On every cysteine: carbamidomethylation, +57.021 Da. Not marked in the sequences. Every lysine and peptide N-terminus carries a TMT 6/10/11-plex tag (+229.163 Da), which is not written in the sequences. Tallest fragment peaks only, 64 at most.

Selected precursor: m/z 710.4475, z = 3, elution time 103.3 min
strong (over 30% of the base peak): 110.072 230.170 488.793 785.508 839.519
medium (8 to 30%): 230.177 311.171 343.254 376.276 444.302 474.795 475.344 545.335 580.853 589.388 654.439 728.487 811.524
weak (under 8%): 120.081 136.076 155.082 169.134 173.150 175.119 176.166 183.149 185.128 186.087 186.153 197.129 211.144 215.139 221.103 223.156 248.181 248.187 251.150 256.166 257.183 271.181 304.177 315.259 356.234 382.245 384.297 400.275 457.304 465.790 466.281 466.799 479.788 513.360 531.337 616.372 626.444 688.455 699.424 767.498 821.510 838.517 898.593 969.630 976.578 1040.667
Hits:
1. LTPLGQHLAALPVNVK (confidence 0.99)
Formula: C93[13C]8H171N23[15N]2O24
Mass error: +3.2 ppm
Intensity explained: 80%
From protein: ATP-dependent RNA helicase DHX29 (DHX29, Q7Z478)
Protein's organism: Homo sapiens
Precursor neutral mass: 2128.321 Da
Residues the ladder does not order: P3-L4, G5-Q6
Ions assigned:
mz,ion
110.07,immonium H
839.52,b(6)
785.51,y(5)
488.79,b(7) 2+
230.17,intact tag
376.28,y(1)
444.30,b(2)
589.39,y(3)
654.44,b(4)
811.52,a(6)
545.34,b(8) 2+
580.85,b(9) 2+
475.34,y(2)
343.25,b(1)
311.17,internal-PVN
169.13,internal-PV-CO
688.46,y(4)
315.26,a(1)
479.79,b(7)-H2O 2+
197.13,internal-PV
251.15,internal-HL
223.16,internal-HL-CO
898.59,y(6)
186.09,internal-GQ
976.58,b(7)
969.63,y(7)
626.44,a(4)
185.13,internal-LA
616.37,b(10) 2+
1040.67,y(8)
513.36,a(3)
183.15,internal-PL-CO
211.14,internal-PL
256.17,internal-LAA
821.51,b(6)-H2O

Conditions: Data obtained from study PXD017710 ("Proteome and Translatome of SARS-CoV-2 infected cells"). Source species: Homo sapiens. Conditions of this sample: run type: fraction series; material: cells; fraction: 8. Protease for the digest: trypsin. Fragmentation by HCD; spectra measured on Q Exactive HF.